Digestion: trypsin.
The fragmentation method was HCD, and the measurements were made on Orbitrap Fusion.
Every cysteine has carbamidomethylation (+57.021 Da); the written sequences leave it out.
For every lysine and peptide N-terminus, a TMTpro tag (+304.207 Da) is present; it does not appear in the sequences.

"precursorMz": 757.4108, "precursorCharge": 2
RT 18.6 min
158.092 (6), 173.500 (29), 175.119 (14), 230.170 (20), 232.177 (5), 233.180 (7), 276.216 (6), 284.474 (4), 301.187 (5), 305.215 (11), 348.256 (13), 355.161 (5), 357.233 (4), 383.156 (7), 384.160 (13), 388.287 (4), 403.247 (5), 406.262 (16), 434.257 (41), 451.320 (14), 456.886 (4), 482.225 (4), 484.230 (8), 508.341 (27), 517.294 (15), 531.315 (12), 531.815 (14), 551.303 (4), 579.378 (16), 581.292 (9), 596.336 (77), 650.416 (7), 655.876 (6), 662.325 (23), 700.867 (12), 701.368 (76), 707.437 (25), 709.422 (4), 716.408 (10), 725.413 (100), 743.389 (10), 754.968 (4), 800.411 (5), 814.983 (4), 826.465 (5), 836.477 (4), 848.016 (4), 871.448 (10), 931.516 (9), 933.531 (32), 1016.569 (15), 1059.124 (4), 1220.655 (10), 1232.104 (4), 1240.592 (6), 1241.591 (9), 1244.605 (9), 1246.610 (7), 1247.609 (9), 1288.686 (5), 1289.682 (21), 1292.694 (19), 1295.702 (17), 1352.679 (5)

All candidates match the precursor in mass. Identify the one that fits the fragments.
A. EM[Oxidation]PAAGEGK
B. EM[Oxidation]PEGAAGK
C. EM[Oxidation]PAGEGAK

Choice B (EM[Oxidation]PEGAAGK). Looking at matched b and y ions, we get 6 for A, 9 for B and 6 for C.

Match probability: 99%
Marked peaks:
  305.215 intact tag
  355.161 int PEGA
  406.262 a1
  434.257 b1
  451.320 y1
  508.341 y2
  517.294 b2-CH4SO
  579.378 y3
  581.292 b2
  650.416 y4
  707.437 y5
  725.413 precursor-CH4SO^2+
  743.389 b4-CH4SO
  800.411 b5-CH4SO
  836.477 y6
  871.448 b6-CH4SO
  933.531 y7
  1016.569 y8-CH4SO